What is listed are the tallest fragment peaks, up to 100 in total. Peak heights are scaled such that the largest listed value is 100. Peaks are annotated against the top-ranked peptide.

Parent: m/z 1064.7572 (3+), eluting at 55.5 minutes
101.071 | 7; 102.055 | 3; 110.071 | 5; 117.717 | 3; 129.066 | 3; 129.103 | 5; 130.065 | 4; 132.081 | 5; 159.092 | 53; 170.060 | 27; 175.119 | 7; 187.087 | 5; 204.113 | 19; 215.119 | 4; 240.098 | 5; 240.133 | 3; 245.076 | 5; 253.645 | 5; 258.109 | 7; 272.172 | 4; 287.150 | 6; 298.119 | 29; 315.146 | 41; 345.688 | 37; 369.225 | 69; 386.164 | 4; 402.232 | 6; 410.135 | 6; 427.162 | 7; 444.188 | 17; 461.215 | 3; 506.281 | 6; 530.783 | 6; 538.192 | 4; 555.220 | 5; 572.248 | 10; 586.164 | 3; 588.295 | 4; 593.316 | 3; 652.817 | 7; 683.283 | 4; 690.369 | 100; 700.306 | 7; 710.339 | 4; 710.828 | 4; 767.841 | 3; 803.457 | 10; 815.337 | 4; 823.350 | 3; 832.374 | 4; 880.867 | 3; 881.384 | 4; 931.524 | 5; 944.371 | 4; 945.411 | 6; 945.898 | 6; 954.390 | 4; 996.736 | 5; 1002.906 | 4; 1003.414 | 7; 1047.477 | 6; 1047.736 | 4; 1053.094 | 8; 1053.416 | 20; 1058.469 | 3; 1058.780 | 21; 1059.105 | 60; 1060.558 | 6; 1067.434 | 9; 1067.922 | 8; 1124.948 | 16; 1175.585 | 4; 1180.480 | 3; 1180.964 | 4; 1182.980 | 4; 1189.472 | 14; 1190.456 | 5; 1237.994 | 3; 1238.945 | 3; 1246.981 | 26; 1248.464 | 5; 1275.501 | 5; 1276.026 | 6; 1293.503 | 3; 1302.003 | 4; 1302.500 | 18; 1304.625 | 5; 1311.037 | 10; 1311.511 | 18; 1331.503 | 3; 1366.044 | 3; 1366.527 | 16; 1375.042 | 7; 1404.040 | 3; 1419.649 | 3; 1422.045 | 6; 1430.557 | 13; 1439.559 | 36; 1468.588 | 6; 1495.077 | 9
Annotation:
- y1, 175.12
- y2, 272.17
- y3, 369.23
- y4, 506.28
- y4^2, 253.65
- y5, 593.32
- y6, 690.37
- y6^2, 345.69
- y7, 803.46
- y7^2, 402.23
- y8, 931.52
- y9, 1060.56
- y9^2, 530.78
- y10, 1175.59
- y10^2, 588.30
- y11, 1304.63
- y11^2, 652.82
- y12, 1419.65
- y12^2, 710.34
- y13^2, 767.84
- y14^2, 832.37
- y15^2, 880.87
- y17^2, 1002.91
- y18^2, 1067.43
- y19^2, 1124.95
- y20^2, 1189.47
- y21^2, 1246.98
- y23^2, 1375.04
- y24^2, 1439.56
- b2, 315.15
- b3, 444.19
- b4, 572.25
- b5, 700.31
- b6, 815.34
- b7, 944.37
- y14-H2O^2, 823.35
- y20-NH3^2, 1180.96
- y22-H2O^2, 1302.00
- y22-NH3^2, 1302.50
- y23-H2O^2, 1366.04
- y23-NH3^2, 1366.53
- y24-H2O^2, 1430.56
- y25-NH3^2, 1495.08
- b2-NH3, 298.12
- b3-NH3, 427.16
- b4-NH3, 555.22
- b5-NH3, 683.28
- a2, 287.15
- internal-QE-H2O, 240.10
- internal-DE, 245.08
- internal-QE, 258.11
- imm. Q, 101.07
- imm. E, 102.06
- imm. H, 110.07
- imm. W, 159.09
- y17^2+i, 1003.41
Ranked matches:
#1 WQEQQDEDEDED(-18.01)EDDEDEQIPSHPPR: low, 40%
#2 WQEQQDEDEDEDE(-18.01)DDEDEQIPSHPPR: very low, 20%
#3 WQEQQDEDED(-18.01)EDEDDEDEQIPSHPPR: very low, 10%
#4 WQEQQDEDEDE(-18.01)DEDDEDEQIPSHPPR: very low, 10%
The peaks do not settle the modification site.

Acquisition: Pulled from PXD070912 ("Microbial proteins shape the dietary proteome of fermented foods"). Enzyme: trypsin. Instrument and fragmentation method: Orbitrap Exploris 480, HCD.